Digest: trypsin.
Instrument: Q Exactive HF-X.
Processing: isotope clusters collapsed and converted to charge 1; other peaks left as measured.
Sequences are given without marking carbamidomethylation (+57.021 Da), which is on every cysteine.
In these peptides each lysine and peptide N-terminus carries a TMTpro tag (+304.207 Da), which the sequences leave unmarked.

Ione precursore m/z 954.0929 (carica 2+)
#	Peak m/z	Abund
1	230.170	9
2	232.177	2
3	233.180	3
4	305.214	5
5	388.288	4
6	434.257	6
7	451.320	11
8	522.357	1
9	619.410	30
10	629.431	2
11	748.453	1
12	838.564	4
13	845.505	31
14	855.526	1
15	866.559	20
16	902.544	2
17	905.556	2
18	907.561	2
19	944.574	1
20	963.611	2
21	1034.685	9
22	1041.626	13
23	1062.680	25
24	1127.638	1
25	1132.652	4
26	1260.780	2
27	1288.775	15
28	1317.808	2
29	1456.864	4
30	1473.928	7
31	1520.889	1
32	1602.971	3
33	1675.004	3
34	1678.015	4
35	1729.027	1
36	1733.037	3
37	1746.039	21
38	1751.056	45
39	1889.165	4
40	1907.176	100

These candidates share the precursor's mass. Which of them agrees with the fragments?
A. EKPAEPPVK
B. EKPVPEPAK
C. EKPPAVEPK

B fits best. Per candidate, the matched b and y ions number 8 for A, 14 for B and 8 for C.

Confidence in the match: very strong, 99%
Assigned peaks: 305.21: intact tag, 434.26: b1, 451.32: y1, 522.36: y2, 619.41: y3, 629.43: int KPV, 748.45: y4, 838.56: a2, 845.51: y5, 866.56: b2, 944.57: y6, 963.61: b3, 1034.69: a4, 1041.63: y7, 1062.68: b4, 1260.78: a6, 1288.78: b6, 1456.86: b8, 1473.93: y8, 1907.18: p